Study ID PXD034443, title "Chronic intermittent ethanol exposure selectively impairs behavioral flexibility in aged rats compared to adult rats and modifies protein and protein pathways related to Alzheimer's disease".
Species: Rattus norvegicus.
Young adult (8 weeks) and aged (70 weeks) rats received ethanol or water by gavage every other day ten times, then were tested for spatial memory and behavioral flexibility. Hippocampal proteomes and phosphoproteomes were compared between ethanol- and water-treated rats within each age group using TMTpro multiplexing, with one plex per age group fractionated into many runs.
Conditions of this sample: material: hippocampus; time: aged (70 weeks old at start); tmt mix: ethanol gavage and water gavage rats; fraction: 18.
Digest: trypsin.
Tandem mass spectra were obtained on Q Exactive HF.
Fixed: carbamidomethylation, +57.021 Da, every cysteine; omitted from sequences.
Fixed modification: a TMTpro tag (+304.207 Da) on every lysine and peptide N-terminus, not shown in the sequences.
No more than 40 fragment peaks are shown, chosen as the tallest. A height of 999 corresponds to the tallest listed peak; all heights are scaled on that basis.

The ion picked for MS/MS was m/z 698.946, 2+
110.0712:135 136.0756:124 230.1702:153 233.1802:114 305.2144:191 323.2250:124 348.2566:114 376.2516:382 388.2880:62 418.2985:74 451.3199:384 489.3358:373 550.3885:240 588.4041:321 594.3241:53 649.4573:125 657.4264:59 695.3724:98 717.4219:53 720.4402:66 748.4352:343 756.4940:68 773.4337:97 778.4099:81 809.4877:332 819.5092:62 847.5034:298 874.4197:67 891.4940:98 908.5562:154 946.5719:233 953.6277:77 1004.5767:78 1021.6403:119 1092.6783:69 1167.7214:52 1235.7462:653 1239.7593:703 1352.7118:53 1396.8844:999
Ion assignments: 451.3199 (y1 +K); 550.3885 (y2 +V); 649.4573 (y3 +V); 809.4877 (y4 +C); 908.5562 (y5 +V); 1021.6403 (y6 +L); 376.2516 (b1 +A); 489.3358 (b2 +L); 588.4041 (b3 +V); 748.4352 (b4 +C); 847.5034 (b5 +V); 946.5719 (b6 +V); 348.2566 (a1); 720.4402 (a4); 819.5092 (a5); 1396.8844 (prec); 305.2144 (cleaved tag)
Shortlist: {"ALVCVVK": "confident, 99%"}
PTMs: only the fixed ones
Elemental formula: C51[13C]14H115N11[15N]4O15S
Theoretical neutral mass: 1395.8769 Da
Share of listed intensity explained: 60%
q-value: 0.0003
Residues whose order the peaks leave open: none